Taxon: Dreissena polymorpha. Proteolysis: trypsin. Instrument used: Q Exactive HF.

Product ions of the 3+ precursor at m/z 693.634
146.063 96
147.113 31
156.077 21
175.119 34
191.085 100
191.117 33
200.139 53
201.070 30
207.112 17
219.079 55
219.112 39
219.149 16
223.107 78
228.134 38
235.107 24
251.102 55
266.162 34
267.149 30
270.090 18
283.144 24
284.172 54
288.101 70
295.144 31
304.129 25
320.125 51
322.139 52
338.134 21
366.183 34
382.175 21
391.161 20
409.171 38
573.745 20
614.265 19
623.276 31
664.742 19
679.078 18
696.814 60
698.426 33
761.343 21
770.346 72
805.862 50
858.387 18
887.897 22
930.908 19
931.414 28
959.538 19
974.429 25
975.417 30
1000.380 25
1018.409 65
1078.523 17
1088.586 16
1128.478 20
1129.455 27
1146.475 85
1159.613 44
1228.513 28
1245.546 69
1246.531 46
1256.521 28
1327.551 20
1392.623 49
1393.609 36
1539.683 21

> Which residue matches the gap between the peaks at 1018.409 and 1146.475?
gap=128.066; residue=glutamine (Q); residue mass=128.059

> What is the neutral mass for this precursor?
Result 2077.880 Da; calc: (m/z − 1.00728) × 3.

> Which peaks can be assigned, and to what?
y1 147.113, y2 284.172, y3^2+ 207.112, y6 858.387, y7 1018.409, y8 1146.475, y8^2+ 573.745, y9 1245.546, y9^2+ 623.276, y10 1392.623, y10^2+ 696.814, y11 1539.683, y11^2+ 770.346, y12^2+ 805.862, y14^2+ 930.908, y15^2+ 974.429, b2 219.079, y2-H2O 266.162, y2-NH3 267.149, y8-H2O 1128.478, y8-NH3 1129.455, y9-NH3 1228.513, y9-H2O^2+ 614.265, y11-H2O^2+ 761.343, b2-H2O 201.070, b3-H2O 288.101, a2 191.085, int. AF-CO 191.117, int. VQ-CO 200.139, int. AF 219.112, int. SY-CO 223.107, int. VQ 228.134, int. YA 235.107, int. SY 251.102, int. FF 295.144, int. SYA-H2O 304.129, int. SSY-H2O 320.125, int. SYA 322.139, int. SSY 338.134, int. AFF 366.183, int. YAF 382.175, int. SSYA 409.171, y14^2+ 13C 931.414

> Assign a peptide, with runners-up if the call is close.
MSSYAFFVQC[+57.0215]C[+57.0215]REEHK (almost certain)

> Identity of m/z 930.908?
That peak, m/z 930.908, is y14^2+: the last 14 residues (SYAFFVQCCREEHK), charge 2+.

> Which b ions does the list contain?
b2.

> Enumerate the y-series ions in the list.
y1, y2, y3, y6, y7, y8, y9, y10, y11, y12, y14 and y15.